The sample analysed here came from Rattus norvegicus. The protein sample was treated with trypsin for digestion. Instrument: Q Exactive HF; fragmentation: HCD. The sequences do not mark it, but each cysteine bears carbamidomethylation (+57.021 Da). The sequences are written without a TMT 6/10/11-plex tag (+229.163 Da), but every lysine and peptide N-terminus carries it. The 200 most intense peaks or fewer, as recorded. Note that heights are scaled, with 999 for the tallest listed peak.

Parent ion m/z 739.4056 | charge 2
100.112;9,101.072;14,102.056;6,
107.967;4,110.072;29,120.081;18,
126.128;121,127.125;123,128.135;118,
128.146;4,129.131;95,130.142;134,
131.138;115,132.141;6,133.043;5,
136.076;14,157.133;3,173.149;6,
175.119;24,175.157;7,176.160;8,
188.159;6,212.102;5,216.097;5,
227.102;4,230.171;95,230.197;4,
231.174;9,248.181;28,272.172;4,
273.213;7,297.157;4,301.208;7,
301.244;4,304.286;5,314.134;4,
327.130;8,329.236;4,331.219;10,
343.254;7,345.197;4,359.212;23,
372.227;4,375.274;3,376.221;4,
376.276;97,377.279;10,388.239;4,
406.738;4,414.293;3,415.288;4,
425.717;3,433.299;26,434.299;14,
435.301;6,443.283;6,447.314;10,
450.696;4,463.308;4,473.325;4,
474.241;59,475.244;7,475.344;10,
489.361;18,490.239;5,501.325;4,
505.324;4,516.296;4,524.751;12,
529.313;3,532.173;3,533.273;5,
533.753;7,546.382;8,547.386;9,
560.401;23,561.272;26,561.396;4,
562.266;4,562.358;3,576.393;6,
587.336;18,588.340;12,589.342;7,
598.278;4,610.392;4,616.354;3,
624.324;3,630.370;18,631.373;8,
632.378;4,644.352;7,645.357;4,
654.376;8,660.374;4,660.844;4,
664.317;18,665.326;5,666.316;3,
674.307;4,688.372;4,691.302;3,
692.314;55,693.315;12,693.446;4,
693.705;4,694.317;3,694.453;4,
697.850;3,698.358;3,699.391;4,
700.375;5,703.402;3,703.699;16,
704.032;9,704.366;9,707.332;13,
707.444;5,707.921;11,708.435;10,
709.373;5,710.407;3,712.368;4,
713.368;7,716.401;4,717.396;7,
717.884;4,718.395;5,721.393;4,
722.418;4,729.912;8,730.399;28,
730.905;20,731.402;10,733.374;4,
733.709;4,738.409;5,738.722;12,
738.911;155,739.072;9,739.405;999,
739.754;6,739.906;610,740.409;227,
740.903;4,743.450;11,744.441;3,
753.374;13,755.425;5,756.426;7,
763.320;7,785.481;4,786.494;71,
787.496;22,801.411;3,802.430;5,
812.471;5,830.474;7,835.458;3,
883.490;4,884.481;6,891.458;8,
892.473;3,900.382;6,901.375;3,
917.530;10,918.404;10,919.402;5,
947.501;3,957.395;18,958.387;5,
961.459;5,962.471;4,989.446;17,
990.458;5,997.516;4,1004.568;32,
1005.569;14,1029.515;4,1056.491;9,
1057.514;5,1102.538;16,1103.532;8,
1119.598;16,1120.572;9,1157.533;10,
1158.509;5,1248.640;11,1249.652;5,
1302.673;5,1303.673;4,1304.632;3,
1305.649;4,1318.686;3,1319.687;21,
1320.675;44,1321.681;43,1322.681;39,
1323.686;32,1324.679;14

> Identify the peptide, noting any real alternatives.
EDSMPEALK
Est. probability: 0.99

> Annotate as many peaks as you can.
* 102.056 = immonium E
* 126.128 = reporter ion
* 127.125 = reporter ion
* 128.135 = reporter ion
* 129.131 = reporter ion
* 130.142 = reporter ion
* 131.138 = reporter ion
* 132.141 = reporter ion iso1
* 230.171 = cleaved tag
* 231.174 = cleaved tag iso1
* 331.219 = a1
* 359.212 = b1
* 376.276 = y1
* 377.279 = y1 iso1
* 474.241 = b2
* 475.244 = b2 iso1
* 489.361 = y2
* 533.273 = a3
* 560.401 = y3
* 561.272 = b3
* 664.317 = a4
* 665.326 = a4 iso1
* 674.307 = b4-H2O
* 692.314 = b4
* 693.315 = b4 iso1
* 694.317 = b4 iso2
* 730.399 = p-H2O^2
* 730.905 = p-H2O^2 iso1
* 731.402 = p-H2O^2 iso2
* 739.405 = p^2
* 739.906 = p^2 iso1
* 740.409 = p^2 iso2
* 786.494 = y5
* 787.496 = y5 iso1
* 917.530 = y6
* 918.404 = b6
* 919.402 = b6 iso1
* 989.446 = b7
* 990.458 = b7 iso1
* 1004.568 = y7
* 1005.569 = y7 iso1
* 1102.538 = b8
* 1119.598 = y8